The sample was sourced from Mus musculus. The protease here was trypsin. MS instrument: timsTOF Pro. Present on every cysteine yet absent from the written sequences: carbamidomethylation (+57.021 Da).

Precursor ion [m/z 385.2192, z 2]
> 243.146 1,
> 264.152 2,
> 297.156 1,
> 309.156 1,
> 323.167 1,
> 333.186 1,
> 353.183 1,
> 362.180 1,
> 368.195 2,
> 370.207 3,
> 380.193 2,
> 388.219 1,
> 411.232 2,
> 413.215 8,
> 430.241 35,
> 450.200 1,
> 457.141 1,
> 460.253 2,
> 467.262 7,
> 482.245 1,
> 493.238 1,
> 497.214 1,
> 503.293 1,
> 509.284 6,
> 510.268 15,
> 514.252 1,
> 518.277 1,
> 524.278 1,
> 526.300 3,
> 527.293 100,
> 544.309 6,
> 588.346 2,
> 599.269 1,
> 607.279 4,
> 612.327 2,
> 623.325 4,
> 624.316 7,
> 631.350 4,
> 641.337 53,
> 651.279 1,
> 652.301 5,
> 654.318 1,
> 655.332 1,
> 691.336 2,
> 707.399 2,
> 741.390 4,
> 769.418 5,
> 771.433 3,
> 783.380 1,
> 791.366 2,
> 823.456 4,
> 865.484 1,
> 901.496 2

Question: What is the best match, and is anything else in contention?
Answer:
* KNPPSAR	95%

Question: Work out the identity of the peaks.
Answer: y5 527.293; y6 641.337; y4 430.241; y5-17 510.268; y4-17 413.215; y6-17 624.316; y5-18 509.284; y6-18 623.325; y5^2 264.152; b5 524.278; internal NPP 309.156; b3-17 323.167; b2 243.146; y3 333.186; internal PPSA 353.183